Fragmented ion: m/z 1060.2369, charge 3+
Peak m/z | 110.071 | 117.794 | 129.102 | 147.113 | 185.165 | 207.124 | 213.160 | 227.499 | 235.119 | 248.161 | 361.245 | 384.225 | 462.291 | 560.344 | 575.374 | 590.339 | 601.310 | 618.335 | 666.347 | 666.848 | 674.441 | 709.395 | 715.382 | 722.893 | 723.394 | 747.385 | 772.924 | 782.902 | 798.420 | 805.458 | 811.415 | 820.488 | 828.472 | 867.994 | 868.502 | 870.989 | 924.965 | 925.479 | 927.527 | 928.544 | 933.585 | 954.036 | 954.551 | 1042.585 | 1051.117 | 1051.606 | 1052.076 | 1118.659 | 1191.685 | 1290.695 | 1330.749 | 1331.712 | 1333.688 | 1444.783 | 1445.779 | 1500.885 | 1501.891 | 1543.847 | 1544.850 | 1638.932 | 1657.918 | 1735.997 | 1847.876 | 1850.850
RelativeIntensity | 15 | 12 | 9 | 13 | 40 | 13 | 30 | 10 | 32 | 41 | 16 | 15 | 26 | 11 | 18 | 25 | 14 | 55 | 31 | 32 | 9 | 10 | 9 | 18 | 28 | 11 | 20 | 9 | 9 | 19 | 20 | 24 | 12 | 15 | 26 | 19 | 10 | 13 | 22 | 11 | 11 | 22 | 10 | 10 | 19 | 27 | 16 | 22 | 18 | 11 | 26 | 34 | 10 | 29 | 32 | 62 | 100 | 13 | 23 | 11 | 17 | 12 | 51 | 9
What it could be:
1. ITNNVQRPGFASHAAGINPSELVPYGLSLR, 0.60
Observed mass: 3177.689 Da
Peak annotations: 110.071 -> Imm-H, 722.893 -> y13++, 723.394 -> y13++ M+1, 747.385 -> b14++, 782.902 -> b15++, 805.458 -> y7, 811.415 -> b16++, 1330.749 -> y12, 1444.783 -> y13, 1445.779 -> y13 M+1

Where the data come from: Species sampled: Bos taurus. Experimental condition: strain: Holstein; material: rumen epithelium. Digested with trypsin. The instrument was Q Exactive HF, and the fragmentation method was HCD.